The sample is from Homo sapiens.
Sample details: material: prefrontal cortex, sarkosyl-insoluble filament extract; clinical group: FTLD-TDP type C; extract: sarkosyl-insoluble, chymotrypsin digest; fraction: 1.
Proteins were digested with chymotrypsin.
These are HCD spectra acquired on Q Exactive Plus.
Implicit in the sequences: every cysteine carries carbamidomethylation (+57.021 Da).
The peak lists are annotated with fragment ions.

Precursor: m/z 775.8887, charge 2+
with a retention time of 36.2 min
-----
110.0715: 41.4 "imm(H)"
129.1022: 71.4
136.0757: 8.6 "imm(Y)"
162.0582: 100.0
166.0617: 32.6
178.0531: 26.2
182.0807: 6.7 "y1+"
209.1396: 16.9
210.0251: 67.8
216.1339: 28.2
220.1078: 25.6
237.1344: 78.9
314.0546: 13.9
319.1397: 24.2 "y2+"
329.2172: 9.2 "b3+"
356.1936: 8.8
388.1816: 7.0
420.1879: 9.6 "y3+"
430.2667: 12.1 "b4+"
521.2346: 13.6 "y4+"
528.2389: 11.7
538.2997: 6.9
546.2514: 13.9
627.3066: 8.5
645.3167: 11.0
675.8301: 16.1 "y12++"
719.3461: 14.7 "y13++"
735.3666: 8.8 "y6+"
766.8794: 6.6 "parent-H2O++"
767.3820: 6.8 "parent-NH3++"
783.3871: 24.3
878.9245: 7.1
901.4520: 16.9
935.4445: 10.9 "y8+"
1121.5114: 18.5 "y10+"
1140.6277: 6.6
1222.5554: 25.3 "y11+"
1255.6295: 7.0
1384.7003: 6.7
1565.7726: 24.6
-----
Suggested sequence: ISKTGEAETITTHY
Confidence: firm
Alternative assignments: none close
Backbone bonds with an ion: 10 of 13; Neutral mass: 1549.763 Da; Peptide ends: one end was not made by the enzyme